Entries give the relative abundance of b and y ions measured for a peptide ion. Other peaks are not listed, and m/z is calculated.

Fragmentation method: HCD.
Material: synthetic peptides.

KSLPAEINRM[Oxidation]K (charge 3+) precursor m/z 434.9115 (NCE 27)
974.509 (7) <y8>; 877.456 (4) <y7>; 806.419 (4) <y6>;
677.376 (7) <y5>; 626.351 (7) <b6>; 587.816 (40) <y10^2>;
578.811 (4) <b10^2>; 564.292 (13) <y4>; 544.300 (15) <y9^2>;
505.293 (1) <b9^2>; 497.308 (5) <b5>; 487.758 (100) <y8^2>;
450.249 (2) <y3>; 439.232 (3) <y7^2>; 426.271 (2) <b4>;
403.713 (3) <y6^2>; 339.192 (8) <y5^2>; 329.218 (5) <b3>;
282.650 (1) <y4^2>; 216.134 (1) <b2>; 147.113 (3) <y1>

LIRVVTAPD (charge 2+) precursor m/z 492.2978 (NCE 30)
757.420 (3) <y7>; 753.498 (64) <b7>; 682.461 (10) <b6>;
581.413 (5) <b5>; 383.277 (2) <b3>; 302.135 (5) <y3>;
231.098 (100) <y2>; 134.045 (4) <y1>

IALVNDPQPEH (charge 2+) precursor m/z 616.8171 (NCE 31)
1119.543 (16) <y10>; 1048.506 (23) <y9>; 935.422 (45) <y8>;
836.353 (66) <y7>; 722.310 (17) <y6>; 626.351 (4) <b6>;
607.283 (99) <y5>; 397.281 (5) <b4>; 382.172 (100) <y3>;
304.145 (3) <y5^2>; 298.213 (65) <b3>; 285.119 (3) <y2>;
185.128 (95) <b2>; 156.077 (22) <y1>

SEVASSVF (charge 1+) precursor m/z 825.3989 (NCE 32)
660.320 (4) <b7>; 561.251 (6) <b6>; 474.219 (9) <b5>;
387.187 (50) <b4>; 316.150 (100) <b3>; 265.155 (10) <y2>;
217.082 (67) <b2>; 166.086 (4) <y1>